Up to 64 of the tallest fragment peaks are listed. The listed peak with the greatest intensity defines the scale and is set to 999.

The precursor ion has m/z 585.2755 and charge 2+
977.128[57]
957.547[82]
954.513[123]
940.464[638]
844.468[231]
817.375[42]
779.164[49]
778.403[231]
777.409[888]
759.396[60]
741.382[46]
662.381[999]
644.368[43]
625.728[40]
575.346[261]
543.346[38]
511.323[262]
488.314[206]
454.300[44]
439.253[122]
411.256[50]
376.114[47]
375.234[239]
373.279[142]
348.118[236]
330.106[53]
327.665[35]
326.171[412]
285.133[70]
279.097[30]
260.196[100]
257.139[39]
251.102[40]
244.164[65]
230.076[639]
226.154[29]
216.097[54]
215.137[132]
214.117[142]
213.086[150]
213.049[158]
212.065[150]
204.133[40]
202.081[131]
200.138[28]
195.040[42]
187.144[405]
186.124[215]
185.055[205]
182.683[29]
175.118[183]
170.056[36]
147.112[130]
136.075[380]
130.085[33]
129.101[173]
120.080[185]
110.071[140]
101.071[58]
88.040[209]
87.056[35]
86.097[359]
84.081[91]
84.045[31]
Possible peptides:
- DNYDSSLSLR, 0.99
Mods: none
Molecular formula: C48H76N14O20
Theoretical neutral mass: 1168.5360 Da
Precursor mass error: +0.4 ppm
Explained intensity: 54%
Precursor neutral mass: 1168.536 Da
Order not fixed by the main ion series: D1-N2, S8-L9
Peak annotations: y_6+ at 662.38, y_7+ at 777.41, b_2+ at 230.08, y_8+ at 940.46, imm Y at 136.08, imm L/I at 86.10, y_5+ at 575.35, y_3+ at 375.23, a_1+ at 88.04, y_4+ at 488.31, y_1+ at 175.12, b_2-NH3+ at 213.05, b_2-H2O+ at 212.07, a_2+ at 202.08, y_7-H2O+ at 759.40, b_3-NH3+ at 376.11, y_6-H2O+ at 644.37, int. YD-CO at 251.10, imm N at 87.06, int. YD at 279.10

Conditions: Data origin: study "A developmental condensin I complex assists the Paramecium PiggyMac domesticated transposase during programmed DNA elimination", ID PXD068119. Species of origin: Paramecium tetraurelia. Enzymatic digestion was performed using trypsin. The instrument was timsTOF Pro 2.